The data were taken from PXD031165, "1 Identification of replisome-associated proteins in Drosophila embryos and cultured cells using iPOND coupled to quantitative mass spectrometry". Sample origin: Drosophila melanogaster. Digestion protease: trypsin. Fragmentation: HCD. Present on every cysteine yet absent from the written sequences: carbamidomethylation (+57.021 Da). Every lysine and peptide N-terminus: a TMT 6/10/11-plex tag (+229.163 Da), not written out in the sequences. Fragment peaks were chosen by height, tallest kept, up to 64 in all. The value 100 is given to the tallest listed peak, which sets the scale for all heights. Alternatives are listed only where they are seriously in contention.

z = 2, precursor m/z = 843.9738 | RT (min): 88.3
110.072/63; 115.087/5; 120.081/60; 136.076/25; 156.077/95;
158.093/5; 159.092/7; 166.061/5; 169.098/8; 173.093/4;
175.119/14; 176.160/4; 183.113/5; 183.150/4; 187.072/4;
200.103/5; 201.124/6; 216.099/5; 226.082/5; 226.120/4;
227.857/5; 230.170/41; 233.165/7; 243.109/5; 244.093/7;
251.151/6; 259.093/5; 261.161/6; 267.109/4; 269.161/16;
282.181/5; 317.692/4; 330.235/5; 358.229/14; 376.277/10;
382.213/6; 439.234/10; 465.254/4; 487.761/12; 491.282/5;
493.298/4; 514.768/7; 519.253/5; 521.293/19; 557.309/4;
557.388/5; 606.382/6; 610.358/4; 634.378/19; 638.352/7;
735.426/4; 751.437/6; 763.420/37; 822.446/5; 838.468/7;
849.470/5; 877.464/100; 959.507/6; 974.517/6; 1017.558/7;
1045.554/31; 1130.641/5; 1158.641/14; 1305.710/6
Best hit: QYLENPALFLLH
Confidence: 99%
PTMs: only the fixed ones
Molecular formula: C78[13C]4H124N17[15N]O20
Share of listed intensity explained: 76%
Bonds covered: 11 of 11
From protein: Dihydrolipoamide acetyltransferase component of pyruvate dehydrogenase complex (Dbct, Q9VXY3)
Protein positions: 451-462
Marked peaks: imm. H (110.072), imm. F (120.081), imm. Y (136.076), y1 (156.077), int PA (169.098), int EN-CO (216.099), int EN-H2O (226.082), whole tag (230.170), int LF-CO (233.165), int EN (244.093), y2-H2O (251.151), int LF (261.161), y2 (269.161), int PAL (282.181), a1 (330.235), b1 (358.229), a2 (493.298), b2 (521.293), a3 (606.382), b3 (634.378), a4 (735.426), b4 (763.420), a5 (849.470), b5 (877.464), b6 (974.517), a7 (1017.558), b7 (1045.554), a8 (1130.641), b8 (1158.641), b9 (1305.710)